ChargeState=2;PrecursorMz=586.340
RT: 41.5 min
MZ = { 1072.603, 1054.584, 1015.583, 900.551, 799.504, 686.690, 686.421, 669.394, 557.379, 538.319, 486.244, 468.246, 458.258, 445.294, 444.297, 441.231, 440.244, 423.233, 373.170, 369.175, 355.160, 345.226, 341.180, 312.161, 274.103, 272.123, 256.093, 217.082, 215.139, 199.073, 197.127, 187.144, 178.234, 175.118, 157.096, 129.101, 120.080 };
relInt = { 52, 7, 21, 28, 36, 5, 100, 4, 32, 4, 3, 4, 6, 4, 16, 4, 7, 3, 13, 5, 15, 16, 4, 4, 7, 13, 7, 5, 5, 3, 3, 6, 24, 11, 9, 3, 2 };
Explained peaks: 686.421 -> y6; 1072.603 -> y10; 799.504 -> y7; 557.379 -> y5; 900.551 -> y8; 1015.583 -> y9; 444.297 -> y4; 345.226 -> y3; 355.160 -> b4-H2O; 373.170 -> b4; 272.123 -> b3; 175.118 -> y1; 157.096 -> b2; 256.093 -> internal GDT-H2O; 274.103 -> internal GDT; 1054.584 -> y10-H2O; 187.144 -> internal TI-CO; 217.082 -> internal DT; 215.139 -> internal TI; 669.394 -> y6-NH3; 468.246 -> b5-H2O; 129.101 -> a2; 197.127 -> internal TI-H2O; 199.073 -> internal DT-H2O
Possible identities:
1) VGDTIEIVGLR (99%)
Bonds covered: 9 of 10
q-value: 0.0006
Observed mass: 1170.665 Da

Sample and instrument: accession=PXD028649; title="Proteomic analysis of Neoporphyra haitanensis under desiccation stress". Organism of origin: Pyropia haitanensis. Conditions of this sample: material: thalli; treatment: hydrated (control). Protein digestion was performed with trypsin. Instrument used: Orbitrap Fusion Lumos. Fragmentation used: HCD.